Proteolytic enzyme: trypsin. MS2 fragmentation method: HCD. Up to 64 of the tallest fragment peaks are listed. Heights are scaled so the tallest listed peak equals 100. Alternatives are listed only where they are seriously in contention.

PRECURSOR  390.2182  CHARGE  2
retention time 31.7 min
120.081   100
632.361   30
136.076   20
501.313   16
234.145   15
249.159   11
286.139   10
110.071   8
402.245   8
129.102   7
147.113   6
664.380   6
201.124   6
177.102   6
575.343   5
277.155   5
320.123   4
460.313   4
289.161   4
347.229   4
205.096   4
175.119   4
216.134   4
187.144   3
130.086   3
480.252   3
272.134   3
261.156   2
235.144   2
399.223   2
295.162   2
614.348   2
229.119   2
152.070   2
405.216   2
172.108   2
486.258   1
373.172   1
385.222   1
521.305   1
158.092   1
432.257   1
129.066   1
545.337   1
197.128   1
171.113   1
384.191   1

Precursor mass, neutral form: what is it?
Taking the proton mass 1.00728 off the m/z and then multiplying by 2 gives 778.422 Da.

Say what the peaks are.
120.08  F immonium
129.10  y1-H2O+
130.09  y1-NH3+
147.11  y1+
177.10  a2+
201.12  int IS
205.10  b2+
216.13  y2-H2O+
229.12  int DL
234.15  y2+
286.14  int GDL
320.12  b3+
347.23  y3+
399.22  int GDLI
460.31  y4+
575.34  y5+
614.35  y6-H2O+
632.36  y6+

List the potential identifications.
FGDLISK
Confidence: 99%

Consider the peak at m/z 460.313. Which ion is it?
Peak m/z 460.313 -> y4+: the last 4 residues (LISK), charge 1+.

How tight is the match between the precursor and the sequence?
The expected m/z is 390.2185, making the error -0.8 ppm.